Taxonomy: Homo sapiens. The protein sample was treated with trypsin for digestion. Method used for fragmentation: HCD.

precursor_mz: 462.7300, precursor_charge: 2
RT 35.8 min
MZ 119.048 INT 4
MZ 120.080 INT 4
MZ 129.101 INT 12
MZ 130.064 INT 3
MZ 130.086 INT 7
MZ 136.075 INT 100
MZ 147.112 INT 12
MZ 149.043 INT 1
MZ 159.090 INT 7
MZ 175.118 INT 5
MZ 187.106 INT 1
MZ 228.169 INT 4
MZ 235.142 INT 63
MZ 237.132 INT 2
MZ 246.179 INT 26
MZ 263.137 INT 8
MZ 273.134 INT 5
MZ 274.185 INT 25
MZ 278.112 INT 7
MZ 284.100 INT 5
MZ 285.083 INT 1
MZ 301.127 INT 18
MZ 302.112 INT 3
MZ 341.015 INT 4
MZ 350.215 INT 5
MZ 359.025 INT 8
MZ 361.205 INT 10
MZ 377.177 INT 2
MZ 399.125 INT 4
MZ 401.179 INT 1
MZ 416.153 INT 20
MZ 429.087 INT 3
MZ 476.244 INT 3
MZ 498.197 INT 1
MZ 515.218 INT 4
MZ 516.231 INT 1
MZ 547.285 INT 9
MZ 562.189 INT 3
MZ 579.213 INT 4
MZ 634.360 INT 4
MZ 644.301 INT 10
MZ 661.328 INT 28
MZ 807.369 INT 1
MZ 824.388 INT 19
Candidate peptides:
- VYNWDVK isolated at M+1 | 0.90
Chemical formula: C44H62N10O12
Backbone bonds with an ion: 6 of 6
Observed mass: 923.445 Da (M+1 peak)
Residues whose order the peaks leave open: none
Fragment assignments: [(129.10, "y_1-H2O"), (130.09, "y_1-NH3"), (136.08, "Imm-Y"), (147.11, "y_1"), (159.09, "Imm-W"), (228.17, "y_2-H2O"), (235.14, "a_2"), (246.18, "y_2"), (263.14, "b_2"), (273.13, "int(NW-CO)"), (278.11, "int(YN)"), (301.13, "int(NW)"), (302.11, "int(WD)"), (361.21, "y_3"), (377.18, "b_3"), (401.18, "int(WDV)"), (416.15, "int(NWD)"), (515.22, "int(NWDV)"), (547.29, "y_4"), (579.21, "int(YNWD)"), (644.30, "y_5-NH3"), (661.33, "y_5"), (824.39, "y_6")]